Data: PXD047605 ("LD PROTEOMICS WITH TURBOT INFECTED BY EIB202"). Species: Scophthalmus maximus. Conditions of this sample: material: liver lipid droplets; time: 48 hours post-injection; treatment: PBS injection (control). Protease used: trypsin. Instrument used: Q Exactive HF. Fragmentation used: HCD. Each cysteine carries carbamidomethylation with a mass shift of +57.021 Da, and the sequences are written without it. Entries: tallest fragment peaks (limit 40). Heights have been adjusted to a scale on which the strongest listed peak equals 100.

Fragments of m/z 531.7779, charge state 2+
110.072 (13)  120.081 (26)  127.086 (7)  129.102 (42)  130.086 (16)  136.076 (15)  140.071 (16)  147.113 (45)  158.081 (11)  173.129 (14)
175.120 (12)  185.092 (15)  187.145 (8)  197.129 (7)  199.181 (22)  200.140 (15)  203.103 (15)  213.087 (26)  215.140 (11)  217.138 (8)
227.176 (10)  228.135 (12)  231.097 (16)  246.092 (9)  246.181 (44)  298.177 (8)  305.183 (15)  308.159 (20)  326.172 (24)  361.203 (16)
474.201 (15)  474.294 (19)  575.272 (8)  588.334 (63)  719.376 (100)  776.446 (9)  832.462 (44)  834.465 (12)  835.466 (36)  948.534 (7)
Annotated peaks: y1 at 147.113 | y2 at 246.181 | y4 at 474.294 | y5 at 588.334 | y6 at 719.376 | y7 at 832.462 | b2 at 231.097 | y1-H2O at 129.102 | y1-NH3 at 130.086 | b2-H2O at 213.087 | b3-H2O at 326.172 | a2 at 203.103 | TI-CO internal at 187.145 | TI-H2O internal at 197.129 | NL-CO internal at 200.140 | TI internal at 215.140 | NL internal at 228.135 | MN internal at 246.092 | MNLD internal at 474.201
Possible sequences:
- ETIMNLDVK	confident
Molecular formula: C45H79N11O16S | Theoretical neutral mass: 1061.5427 Da | Precursor error: -1.4 ppm | Intensity explained: 64% | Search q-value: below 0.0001 | Observed mass: 1061.541 Da | Order taken from the database: E1-T2, L6-D7